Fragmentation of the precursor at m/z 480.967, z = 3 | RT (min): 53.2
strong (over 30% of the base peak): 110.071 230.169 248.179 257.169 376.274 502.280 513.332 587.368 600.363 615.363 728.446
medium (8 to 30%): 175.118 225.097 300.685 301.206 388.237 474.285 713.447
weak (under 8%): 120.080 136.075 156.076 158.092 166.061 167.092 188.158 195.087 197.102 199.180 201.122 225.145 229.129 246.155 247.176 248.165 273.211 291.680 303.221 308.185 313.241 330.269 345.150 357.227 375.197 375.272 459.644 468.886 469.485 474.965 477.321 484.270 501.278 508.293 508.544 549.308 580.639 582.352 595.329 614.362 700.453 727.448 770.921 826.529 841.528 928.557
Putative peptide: [TMT6plex]-ASNLLLSHK[TMT6plex] (99%)
PTMs: a TMT 6/10/11-plex tag on the N-terminus and a TMT 6/10/11-plex tag on K9
Share of listed intensity explained: 81%
Backbone bonds with an ion: 8 of 8
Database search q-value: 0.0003
Taxon: Mus musculus
Residues the ladder does not order: none
Peaks accounted for: 502.280 is b3 | 615.363 is b4 | 376.274 is y1 | 230.169 is intact tag | 257.169 is y2++ | 600.363 is y3 | 110.071 is immonium H | 728.446 is b5 | 587.368 is a4 | 513.332 is y2 | 300.685 is y3++ | 713.447 is y4 | 474.285 is a3 | 388.237 is b2 | 301.206 is b1 | 225.097 is internal SH | 700.453 is a5 | 841.528 is b6 | 291.680 is y3-H2O++ | 582.352 is y3-H2O | 484.270 is b3-H2O | 474.965 is p-H2O+++ | 826.529 is y5 | 197.102 is internal SH-CO | 357.227 is y4++ | 273.211 is a1 | 928.557 is b7 | 201.122 is internal LS

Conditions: The sample originates from Mus musculus. Protease: trypsin. Fragmentation: HCD; instrument: Q Exactive Plus.